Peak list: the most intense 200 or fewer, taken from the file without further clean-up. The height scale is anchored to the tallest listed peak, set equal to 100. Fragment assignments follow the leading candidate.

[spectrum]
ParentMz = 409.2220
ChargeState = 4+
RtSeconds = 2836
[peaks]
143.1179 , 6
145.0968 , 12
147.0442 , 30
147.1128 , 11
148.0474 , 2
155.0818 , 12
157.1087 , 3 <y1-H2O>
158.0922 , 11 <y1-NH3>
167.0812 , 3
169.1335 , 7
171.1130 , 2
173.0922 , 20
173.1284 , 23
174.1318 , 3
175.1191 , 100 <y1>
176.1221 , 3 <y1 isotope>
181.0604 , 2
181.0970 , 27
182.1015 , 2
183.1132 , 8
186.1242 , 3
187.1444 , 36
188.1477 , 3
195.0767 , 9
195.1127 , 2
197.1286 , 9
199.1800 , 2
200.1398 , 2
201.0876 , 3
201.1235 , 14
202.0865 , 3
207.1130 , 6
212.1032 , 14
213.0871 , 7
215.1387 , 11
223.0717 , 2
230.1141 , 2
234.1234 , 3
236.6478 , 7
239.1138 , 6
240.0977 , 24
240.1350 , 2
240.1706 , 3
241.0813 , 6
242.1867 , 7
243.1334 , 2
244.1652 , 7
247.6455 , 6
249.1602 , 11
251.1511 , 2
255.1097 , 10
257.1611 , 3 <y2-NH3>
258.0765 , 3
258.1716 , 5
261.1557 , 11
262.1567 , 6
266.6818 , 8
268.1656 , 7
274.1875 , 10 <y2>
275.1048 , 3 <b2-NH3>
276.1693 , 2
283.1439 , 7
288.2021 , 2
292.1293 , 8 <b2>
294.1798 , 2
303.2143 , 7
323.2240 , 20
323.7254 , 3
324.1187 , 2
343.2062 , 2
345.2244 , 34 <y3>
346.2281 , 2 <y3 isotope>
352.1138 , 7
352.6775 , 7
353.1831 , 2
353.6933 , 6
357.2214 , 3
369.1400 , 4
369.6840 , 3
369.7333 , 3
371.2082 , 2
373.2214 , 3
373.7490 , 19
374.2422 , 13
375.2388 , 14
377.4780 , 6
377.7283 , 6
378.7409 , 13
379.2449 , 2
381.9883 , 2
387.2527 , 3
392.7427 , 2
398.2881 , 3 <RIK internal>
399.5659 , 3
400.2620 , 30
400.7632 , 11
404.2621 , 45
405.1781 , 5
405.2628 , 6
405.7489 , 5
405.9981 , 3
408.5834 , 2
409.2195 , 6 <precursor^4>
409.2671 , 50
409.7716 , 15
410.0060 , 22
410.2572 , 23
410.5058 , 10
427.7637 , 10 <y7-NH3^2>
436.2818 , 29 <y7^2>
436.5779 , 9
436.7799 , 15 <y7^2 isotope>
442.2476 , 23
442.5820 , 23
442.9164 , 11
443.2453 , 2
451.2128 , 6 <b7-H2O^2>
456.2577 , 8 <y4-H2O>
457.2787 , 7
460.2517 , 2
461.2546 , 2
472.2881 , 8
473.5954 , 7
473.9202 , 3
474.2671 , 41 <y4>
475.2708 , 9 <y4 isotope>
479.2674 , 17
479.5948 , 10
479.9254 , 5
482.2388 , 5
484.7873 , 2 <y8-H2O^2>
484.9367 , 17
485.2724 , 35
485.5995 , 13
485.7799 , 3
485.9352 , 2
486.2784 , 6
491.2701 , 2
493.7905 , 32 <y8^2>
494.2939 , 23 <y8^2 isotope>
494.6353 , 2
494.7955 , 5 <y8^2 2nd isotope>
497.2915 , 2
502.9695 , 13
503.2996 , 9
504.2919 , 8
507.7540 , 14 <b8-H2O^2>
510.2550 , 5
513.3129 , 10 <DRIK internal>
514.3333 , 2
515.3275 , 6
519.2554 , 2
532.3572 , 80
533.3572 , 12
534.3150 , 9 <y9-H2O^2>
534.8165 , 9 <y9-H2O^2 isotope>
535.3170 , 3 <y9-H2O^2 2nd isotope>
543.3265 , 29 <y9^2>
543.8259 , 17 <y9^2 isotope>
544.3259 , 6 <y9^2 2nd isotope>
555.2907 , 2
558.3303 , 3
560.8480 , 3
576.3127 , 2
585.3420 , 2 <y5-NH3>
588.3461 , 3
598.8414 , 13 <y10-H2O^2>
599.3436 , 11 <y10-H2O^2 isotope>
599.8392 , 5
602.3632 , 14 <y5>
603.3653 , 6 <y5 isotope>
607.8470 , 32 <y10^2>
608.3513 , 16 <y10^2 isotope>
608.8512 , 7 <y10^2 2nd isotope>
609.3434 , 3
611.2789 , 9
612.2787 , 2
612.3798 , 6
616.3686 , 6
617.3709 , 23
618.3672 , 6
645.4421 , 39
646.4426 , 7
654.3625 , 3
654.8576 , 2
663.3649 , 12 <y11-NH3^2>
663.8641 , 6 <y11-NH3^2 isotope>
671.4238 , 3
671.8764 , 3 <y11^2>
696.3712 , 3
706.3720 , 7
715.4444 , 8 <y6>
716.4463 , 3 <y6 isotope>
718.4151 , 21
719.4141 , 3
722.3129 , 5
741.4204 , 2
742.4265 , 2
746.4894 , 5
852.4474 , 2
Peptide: YQQEVDRIKEAVR
Confidence: very strong
Modified residues: none | Elemental formula: C70H116N22O23 | Calculated mass: 1632.8584 Da | Error: +0.3 ppm | Matched intensity: 30% | Cleavages seen: 11 of 12 | Observed mass: 1632.859 Da | Order taken from the database: Y1-Q2

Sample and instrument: The material is from Equus caballus. The digesting enzyme was trypsin. Dissociation method: HCD.